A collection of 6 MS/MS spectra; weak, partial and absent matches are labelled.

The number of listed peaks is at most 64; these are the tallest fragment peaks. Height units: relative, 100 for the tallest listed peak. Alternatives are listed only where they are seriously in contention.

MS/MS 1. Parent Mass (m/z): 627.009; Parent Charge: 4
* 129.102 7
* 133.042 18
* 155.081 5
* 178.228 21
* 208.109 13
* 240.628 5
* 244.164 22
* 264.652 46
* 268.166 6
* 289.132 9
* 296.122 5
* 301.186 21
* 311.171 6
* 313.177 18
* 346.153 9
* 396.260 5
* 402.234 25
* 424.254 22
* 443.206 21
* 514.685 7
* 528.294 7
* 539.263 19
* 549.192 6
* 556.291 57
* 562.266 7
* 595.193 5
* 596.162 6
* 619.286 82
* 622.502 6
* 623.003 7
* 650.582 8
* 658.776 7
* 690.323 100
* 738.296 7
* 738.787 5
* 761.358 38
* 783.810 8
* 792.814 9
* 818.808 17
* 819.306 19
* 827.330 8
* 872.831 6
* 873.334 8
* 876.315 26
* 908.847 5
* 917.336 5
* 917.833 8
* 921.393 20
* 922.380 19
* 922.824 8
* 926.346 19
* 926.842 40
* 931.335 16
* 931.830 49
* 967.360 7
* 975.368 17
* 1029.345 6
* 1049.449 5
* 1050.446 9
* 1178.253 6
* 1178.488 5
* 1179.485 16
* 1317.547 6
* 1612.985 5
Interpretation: C(cam)KGPLPTDC(cam)C(cam)HEQ(deam)C(cam)AAGC(cam)TGPK [80%]
Assigned peaks: 129.10 = y1-H2O, 133.04 = a1, 155.08 = int(GP), 244.16 = y2, 268.17 = int(GPL), 289.13 = b2, 301.19 = y3, 346.15 = b3, 396.26 = int(KGPL), 402.23 = y4, 443.21 = b4, 528.29 = a5, 539.26 = b5-NH3, 556.29 = b5, 562.27 = y5, 619.29 = y6, 622.50 = prec-H2O^4, 650.58 = y17^3, 658.78 = y12^2, 690.32 = y7, 738.79 = y13^2, 761.36 = y8, 783.81 = b13-H2O^2, 792.81 = b13^2, 818.81 = y14^2, 819.31 = y14^2+i, 872.83 = b14^2, 873.33 = b14^2+i, 876.32 = y15^2, 917.83 = y16-H2O^2, 921.39 = y9, 926.84 = y16^2, 975.37 = y17^2, 1050.45 = y10, 1179.49 = y11

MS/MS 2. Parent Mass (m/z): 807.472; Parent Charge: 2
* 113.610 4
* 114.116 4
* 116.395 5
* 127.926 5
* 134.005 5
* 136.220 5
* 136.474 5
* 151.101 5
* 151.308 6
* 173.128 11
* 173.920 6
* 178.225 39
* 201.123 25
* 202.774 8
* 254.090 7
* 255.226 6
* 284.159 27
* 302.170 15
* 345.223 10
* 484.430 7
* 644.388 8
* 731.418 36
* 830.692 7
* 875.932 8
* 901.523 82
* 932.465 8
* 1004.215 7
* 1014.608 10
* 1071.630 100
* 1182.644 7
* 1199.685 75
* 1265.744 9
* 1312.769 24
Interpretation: SLTLQGLGISWLGLR [99%]
Assigned peaks: 173.13 = a2, 201.12 = b2, 284.16 = b3-H2O, 302.17 = b3, 345.22 = y3, 644.39 = y5, 731.42 = y6, 901.52 = y8, 1014.61 = y9, 1071.63 = y10, 1199.69 = y11, 1312.77 = y12

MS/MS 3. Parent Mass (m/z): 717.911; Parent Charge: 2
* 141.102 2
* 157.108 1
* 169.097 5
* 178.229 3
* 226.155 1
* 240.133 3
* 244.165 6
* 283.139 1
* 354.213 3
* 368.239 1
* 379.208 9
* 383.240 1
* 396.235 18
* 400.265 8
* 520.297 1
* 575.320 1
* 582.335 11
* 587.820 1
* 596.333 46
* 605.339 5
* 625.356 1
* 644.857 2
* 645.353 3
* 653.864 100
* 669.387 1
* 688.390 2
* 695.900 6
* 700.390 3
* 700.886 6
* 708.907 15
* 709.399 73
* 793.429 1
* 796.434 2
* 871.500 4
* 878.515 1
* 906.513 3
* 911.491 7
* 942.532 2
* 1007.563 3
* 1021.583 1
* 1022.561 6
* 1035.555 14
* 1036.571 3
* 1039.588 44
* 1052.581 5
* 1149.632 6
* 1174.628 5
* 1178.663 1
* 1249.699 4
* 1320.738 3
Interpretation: PAARPAGATLERPK [99%]
Assigned peaks: 141.10 = a2, 169.10 = b2, 226.16 = y2-H2O, 240.13 = b3, 244.17 = y2, 368.24 = a4, 379.21 = b4-NH3, 383.24 = y3-NH3, 396.24 = b4, 400.27 = y3, 520.30 = y10^2, 587.82 = b12-NH3^2, 596.33 = b12^2, 644.86 = b13^2, 645.35 = b13^2+i, 669.39 = y13^2, 708.91 = prec-H2O^2, 709.40 = prec-NH3^2, 793.43 = b9, 871.50 = y8, 878.52 = a10, 906.51 = b10, 942.53 = y9, 1007.56 = a11, 1021.58 = y10-H2O, 1022.56 = y10-NH3, 1035.56 = b11, 1039.59 = y10, 1174.63 = b12-NH3, 1178.66 = y11-NH3, 1249.70 = y12-NH3, 1320.74 = y13-NH3

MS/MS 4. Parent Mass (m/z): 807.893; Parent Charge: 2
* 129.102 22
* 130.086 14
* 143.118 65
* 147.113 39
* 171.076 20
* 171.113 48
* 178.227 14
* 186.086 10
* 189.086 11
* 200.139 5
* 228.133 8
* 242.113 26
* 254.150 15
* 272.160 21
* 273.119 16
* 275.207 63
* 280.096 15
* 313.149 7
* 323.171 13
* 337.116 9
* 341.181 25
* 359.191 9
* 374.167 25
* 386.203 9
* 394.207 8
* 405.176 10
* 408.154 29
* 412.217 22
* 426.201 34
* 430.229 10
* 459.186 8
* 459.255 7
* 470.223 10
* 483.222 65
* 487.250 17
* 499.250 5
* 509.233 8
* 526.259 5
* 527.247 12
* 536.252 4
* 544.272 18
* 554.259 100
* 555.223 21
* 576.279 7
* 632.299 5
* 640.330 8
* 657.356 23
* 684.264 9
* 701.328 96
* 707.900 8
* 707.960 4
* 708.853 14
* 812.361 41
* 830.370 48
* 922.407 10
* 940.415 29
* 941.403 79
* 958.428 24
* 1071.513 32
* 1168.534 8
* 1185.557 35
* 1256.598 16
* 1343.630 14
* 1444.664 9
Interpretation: AVTSANIQEFAGC(triox)KK [85%]
Assigned peaks: 129.10 = y1-H2O, 130.09 = y1-NH3, 143.12 = a2, 147.11 = y1, 171.08 = int(TS-H2O), 171.11 = b2, 186.09 = int(AN), 189.09 = int(TS), 200.14 = int(NI-CO), 228.13 = int(NI), 254.15 = b3-H2O, 272.16 = b3, 273.12 = int(SAN), 275.21 = y2, 280.10 = int(C(triox)K), 337.12 = int(GC(triox)K), 341.18 = b4-H2O, 359.19 = b4, 374.17 = int(TSAN), 386.20 = int(SANI), 405.18 = int(QEF), 408.15 = int(AGC(triox)K), 412.22 = b5-H2O, 426.20 = y3, 430.23 = b5, 483.22 = y4, 526.26 = b6-H2O, 527.25 = b6-NH3, 544.27 = b6, 554.26 = y5, 640.33 = b7-NH3, 657.36 = b7, 701.33 = y6, 812.36 = y7-H2O, 830.37 = y7, 940.42 = y8-H2O, 941.40 = y8-NH3, 958.43 = y8, 1071.51 = y9, 1168.53 = y10-NH3, 1185.56 = y10, 1256.60 = y11, 1343.63 = y12, 1444.66 = y13

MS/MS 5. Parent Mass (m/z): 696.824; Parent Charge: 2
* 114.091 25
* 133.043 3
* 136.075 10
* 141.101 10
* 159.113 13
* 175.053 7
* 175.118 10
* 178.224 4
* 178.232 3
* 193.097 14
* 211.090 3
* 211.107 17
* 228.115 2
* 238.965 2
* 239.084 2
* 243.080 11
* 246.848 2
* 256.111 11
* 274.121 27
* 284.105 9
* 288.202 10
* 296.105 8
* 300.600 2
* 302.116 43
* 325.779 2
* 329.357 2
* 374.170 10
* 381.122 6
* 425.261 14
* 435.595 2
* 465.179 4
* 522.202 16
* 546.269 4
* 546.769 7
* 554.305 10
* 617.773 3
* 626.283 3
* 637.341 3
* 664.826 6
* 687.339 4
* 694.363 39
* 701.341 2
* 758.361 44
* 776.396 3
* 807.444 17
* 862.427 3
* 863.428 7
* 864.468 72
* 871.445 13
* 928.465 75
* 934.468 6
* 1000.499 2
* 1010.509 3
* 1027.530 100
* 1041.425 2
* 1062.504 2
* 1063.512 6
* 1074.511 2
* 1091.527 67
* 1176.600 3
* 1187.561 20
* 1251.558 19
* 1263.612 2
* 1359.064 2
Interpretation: (ac)-VC(cam)YGLGM(ox)EHLR [85%]
Assigned peaks: 114.09 = a1, 133.04 = imm(C(cam)), 136.08 = imm(Y), 175.12 = y1, 274.12 = a2, 284.11 = b2-H2O, 288.20 = y2, 302.12 = b2, 381.12 = int(C(cam)YG), 425.26 = y3, 465.18 = b3, 522.20 = b4, 546.27 = y9^2, 554.31 = y4, 617.77 = y10-NH3^2, 626.28 = y10^2, 637.34 = y5-CH4SO, 664.83 = prec-CH4SO^2, 694.36 = y6-CH4SO, 701.34 = y5, 758.36 = y6, 807.44 = y7-CH4SO, 864.47 = y8-CH4SO, 871.45 = y7, 928.47 = y8, 1027.53 = y9-CH4SO, 1074.51 = y9-NH3, 1091.53 = y9, 1187.56 = y10-CH4SO, 1251.56 = y10

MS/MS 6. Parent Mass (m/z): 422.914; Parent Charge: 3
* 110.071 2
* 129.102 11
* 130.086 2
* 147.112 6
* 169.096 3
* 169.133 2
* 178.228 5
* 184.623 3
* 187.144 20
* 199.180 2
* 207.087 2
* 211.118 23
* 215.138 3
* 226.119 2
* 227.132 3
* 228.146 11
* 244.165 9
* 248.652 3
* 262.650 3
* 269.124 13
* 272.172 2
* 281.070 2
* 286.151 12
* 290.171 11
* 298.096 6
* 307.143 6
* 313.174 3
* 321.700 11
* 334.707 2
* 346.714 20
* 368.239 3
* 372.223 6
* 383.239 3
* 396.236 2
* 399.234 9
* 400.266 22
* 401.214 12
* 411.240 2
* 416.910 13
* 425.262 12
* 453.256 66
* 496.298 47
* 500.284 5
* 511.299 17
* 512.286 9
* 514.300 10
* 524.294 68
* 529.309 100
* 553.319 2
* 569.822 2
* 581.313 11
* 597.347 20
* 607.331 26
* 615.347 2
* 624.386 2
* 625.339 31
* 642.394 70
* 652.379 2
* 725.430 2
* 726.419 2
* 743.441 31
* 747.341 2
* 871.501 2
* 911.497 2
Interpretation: ARPAGATLERPK [99%]
Assigned peaks: 129.10 = y1-H2O, 130.09 = y1-NH3, 147.11 = y1, 169.10 = int(PA), 187.14 = int(TL-CO), 211.12 = b2-NH3, 215.14 = int(TL), 226.12 = int(PAG), 227.13 = b5^2, 228.15 = b2, 244.17 = y2, 262.65 = b6^2, 286.15 = int(ER), 313.17 = b7^2, 321.70 = y5^2, 368.24 = a4, 372.22 = y6^2, 383.24 = y3-NH3, 396.24 = b4, 399.23 = y11^3, 400.27 = y3, 416.91 = prec-H2O^3, 425.26 = a5, 453.26 = b5, 496.30 = a6, 500.28 = int(TLER), 511.30 = y4-H2O, 512.29 = b10^2, 524.29 = b6, 529.31 = y4, 597.35 = a7, 607.33 = b7-H2O, 624.39 = y5-H2O, 625.34 = b7, 642.39 = y5, 725.43 = y6-H2O, 726.42 = y6-NH3, 743.44 = y6, 871.50 = y8

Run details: The sample was taken from Homo sapiens. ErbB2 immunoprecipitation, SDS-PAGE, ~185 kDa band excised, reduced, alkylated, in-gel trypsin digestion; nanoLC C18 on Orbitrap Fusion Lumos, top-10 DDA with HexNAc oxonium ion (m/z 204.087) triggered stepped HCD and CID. Protein digestion was performed with trypsin. The peptide ions were fragmented by HCD.